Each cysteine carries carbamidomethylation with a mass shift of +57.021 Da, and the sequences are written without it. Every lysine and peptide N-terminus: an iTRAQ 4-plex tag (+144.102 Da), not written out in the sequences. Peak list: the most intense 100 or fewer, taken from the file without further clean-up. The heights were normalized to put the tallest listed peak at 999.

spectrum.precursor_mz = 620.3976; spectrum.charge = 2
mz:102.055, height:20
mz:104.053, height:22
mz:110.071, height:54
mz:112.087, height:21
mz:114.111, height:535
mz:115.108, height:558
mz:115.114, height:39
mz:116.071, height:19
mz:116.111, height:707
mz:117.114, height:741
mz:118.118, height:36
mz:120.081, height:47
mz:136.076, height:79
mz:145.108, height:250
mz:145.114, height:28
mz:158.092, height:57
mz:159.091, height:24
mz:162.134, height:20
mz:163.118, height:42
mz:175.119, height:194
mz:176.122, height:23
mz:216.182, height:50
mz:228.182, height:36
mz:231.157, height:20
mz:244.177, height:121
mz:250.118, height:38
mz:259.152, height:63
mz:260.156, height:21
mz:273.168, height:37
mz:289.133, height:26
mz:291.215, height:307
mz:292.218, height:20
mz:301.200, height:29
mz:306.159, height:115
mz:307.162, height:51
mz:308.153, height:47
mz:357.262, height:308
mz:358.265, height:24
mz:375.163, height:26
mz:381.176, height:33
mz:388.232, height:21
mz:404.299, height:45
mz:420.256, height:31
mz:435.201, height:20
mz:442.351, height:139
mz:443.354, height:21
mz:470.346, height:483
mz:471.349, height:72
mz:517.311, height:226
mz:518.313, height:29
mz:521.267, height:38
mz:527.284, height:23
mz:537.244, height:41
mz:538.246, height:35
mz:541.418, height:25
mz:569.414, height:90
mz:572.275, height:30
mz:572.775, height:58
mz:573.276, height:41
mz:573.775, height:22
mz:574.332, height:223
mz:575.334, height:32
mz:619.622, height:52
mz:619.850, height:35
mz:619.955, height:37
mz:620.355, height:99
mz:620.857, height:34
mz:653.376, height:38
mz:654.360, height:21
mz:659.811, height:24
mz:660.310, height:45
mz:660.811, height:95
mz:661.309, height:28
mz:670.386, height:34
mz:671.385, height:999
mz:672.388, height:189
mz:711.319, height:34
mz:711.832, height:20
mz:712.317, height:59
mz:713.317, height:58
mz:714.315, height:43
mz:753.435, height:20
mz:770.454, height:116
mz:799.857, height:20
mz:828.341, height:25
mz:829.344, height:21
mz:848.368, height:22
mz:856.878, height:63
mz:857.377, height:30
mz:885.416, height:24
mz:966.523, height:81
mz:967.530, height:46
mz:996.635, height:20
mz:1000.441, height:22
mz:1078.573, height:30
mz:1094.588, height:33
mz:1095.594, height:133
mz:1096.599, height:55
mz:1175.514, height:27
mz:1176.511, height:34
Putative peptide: VLLVPGPEK, high
Modifications: only the fixed ones
Chemical formula: C53[13C]6H102N12[15N]2O14
Calculated mass: 1238.7842 Da
Mass error: -2.9 ppm
Bond coverage: 8 of 8
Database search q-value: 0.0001
Protein match: Synaptic vesicle membrane protein VAT-1 homolog (Vat1, Q62465)
Position in protein: 396-404
Stretches of unproven order: none
Peak identities: y5 671.385 | reporter ion 117.114 | reporter ion 116.111 | reporter ion 115.108 | reporter ion 114.111 | b3 470.346 | b2 357.262 | y1 291.215 | intact tag 145.108 | y3 517.311 | y4 574.332 | y5 isotope 672.388 | a3 442.351 | b1 244.177 | y6 770.454 | b4 569.414 | b3 isotope 471.349 | a1 216.182 | reporter ion 115.114 | y5-H2O 653.376 | reporter ion isotope 118.118 | internal PGPE 381.176 | y4 isotope 575.334 | y2 420.256 | y3 isotope 518.313 | a4 541.418 | b2 isotope 358.265 | a3 isotope 443.354 | y5-NH3 654.360 | y1 isotope 292.218 | imm E 102.055

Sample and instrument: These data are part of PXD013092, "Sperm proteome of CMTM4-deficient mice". Organism(s): Mus musculus. Enzyme: trypsin. Analysis was carried out on Q Exactive.